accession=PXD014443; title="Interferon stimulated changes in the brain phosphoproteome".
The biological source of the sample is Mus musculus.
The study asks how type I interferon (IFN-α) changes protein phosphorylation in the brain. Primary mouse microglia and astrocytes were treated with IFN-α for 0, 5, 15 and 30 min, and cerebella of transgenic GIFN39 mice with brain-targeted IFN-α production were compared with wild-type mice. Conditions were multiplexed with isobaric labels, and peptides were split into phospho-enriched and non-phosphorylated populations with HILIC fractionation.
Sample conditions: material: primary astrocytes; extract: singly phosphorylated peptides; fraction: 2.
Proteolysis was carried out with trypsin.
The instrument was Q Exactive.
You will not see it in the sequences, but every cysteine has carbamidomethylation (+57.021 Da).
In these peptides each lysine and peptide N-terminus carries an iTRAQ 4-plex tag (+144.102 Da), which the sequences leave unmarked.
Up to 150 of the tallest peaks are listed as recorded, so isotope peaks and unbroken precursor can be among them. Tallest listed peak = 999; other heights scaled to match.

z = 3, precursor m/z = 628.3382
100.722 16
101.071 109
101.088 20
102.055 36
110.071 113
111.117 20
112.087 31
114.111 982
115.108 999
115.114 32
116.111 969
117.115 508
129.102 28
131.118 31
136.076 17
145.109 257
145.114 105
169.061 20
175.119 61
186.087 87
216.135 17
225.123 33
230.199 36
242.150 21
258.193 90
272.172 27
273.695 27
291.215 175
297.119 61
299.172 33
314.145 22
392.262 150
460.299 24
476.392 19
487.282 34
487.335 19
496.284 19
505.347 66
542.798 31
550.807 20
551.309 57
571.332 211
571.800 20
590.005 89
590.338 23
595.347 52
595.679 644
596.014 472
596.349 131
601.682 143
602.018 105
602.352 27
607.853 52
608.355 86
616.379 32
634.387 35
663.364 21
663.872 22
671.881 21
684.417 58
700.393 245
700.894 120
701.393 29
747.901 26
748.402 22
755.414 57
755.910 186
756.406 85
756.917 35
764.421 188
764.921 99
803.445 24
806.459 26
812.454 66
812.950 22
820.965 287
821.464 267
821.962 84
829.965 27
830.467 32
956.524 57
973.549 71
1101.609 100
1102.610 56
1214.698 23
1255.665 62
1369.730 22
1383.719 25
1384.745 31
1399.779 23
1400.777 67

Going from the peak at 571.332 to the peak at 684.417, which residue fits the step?
Difference 113.085, in line with leucine or isoleucine (L/I) (residue mass 113.084).

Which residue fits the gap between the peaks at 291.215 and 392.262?
gap=101.047; residue=threonine (T); residue mass=101.048

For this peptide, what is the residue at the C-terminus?
Lysine, i.e. K.

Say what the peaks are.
{"291.215": "y1 +K", "392.262": "y2 +T", "505.347": "y3 +I", "634.387": "y4 +E", "258.193": "b1 +L", "571.332": "b4 +QGQ", "684.417": "b5 +L", "487.335": "y3-18", "616.379": "y4-18", "973.549": "y8-98", "487.282": "y8-98^2", "1101.609": "y9-98", "551.309": "y9-98^2", "1214.698": "y10-98", "607.853": "y10-98^2", "671.881": "y11-98^2", "1399.779": "y12-98", "700.393": "y12-98^2", "764.421": "y13-98^2", "230.199": "a1", "595.679": "parent-98^3", "186.087": "int QG", "242.150": "int QL", "299.172": "int GQL", "314.145": "int QGQ", "101.071": "Imm-Q", "102.055": "Imm-E", "112.087": "Imm-R-17", "145.109": "intact tag", "114.111": "tag reporter", "115.108": "tag reporter", "115.114": "tag reporter", "116.111": "tag reporter", "117.115": "tag reporter", "596.014": "parent-98^3 M+1", "596.349": "parent-98^3 M+2", "700.894": "y12-98^2 M+1", "701.393": "y12-98^2 M+2", "764.921": "y13-98^2 M+1", "1102.610": "y9-98 M+1"}

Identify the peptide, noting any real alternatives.
LQGQLQGGS[Phospho]REITK
P(correct): 99%